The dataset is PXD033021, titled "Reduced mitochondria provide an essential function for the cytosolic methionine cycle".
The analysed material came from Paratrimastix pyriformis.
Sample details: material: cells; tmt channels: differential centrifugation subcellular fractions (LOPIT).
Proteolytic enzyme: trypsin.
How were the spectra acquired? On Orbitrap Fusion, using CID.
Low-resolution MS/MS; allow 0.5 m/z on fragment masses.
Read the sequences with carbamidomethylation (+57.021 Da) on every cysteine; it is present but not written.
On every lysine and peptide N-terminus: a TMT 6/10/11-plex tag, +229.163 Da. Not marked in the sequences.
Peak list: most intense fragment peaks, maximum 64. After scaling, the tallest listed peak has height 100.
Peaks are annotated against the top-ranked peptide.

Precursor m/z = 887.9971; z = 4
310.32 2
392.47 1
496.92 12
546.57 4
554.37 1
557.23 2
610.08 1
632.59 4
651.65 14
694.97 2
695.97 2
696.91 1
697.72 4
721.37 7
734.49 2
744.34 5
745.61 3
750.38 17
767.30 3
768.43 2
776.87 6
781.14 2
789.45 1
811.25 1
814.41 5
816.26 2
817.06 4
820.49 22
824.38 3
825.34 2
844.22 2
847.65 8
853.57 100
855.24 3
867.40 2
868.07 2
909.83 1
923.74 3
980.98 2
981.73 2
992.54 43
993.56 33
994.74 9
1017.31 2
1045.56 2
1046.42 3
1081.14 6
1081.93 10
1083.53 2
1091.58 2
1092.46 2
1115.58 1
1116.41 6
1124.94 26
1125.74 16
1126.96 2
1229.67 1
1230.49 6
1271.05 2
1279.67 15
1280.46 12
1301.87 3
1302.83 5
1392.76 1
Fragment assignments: y10 at 992.54, y10 iso1 at 993.56, b21(2+) at 1124.94, y7-NH3 at 750.38, b24(2+) at 1279.67, y13(2+) at 651.65, y10(2+) at 496.92, b20(2+) at 1081.14, y11(2+) at 546.57, b11(2+) at 632.59, b17(2+) at 923.74, y7 at 767.30, y8 at 824.38, y13 at 1301.87, b13(2+) at 745.61, y14(2+) at 694.97, b14(2+) at 781.14
Leading candidate: AAVLAGAQPVRPEAATLDEASPLVPAGPLGPVER
Conf.: 0.98
Other candidates: n/a
Monoisotopic mass: 3547.9565 Da
Mass error: +0.8 ppm
Explained intensity: 41%
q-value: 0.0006
Protein's organism: Paratrimastix pyriformis
Stretches of unproven order: A1-R11, P12-E13, A15-L17, D18-A20, P22-L23, P25-A26, P28-R34